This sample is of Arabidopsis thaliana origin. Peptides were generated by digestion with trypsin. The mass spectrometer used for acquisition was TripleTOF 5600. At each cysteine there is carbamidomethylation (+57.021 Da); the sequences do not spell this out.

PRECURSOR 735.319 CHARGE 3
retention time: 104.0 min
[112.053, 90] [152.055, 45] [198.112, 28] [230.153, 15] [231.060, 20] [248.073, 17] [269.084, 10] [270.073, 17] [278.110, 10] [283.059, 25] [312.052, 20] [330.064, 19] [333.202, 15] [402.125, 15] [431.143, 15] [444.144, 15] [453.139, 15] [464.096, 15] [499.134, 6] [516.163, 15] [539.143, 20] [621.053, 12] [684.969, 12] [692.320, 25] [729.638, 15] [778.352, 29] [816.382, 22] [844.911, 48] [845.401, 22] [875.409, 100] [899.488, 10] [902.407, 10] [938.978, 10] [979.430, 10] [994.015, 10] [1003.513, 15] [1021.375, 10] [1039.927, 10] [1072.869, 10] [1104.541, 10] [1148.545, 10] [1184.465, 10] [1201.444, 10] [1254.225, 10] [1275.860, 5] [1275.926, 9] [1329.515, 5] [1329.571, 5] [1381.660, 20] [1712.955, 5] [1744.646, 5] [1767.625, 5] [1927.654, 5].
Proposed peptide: DDGNNGYSGGYTKPSGEGDVSK
Confidence in the match: 0.90
Intensity explained: 32%
Measured neutral mass: 2202.935 Da
Residues whose order the peaks leave open: G3-N4, Y7-S8, G9-Y11, S15-K22
Identified fragments:
- b2, 231.060
- b3-H2O, 270.073
- b4, 402.125
- b5-NH3, 499.134
- b5, 516.163
- parent-NH3^3+, 729.638
- y8, 778.352
- y16^2+, 816.382
- y9, 875.409
- y10, 1003.513
- y11, 1104.541
- b12, 1201.444
- b13, 1329.515
- y14, 1381.660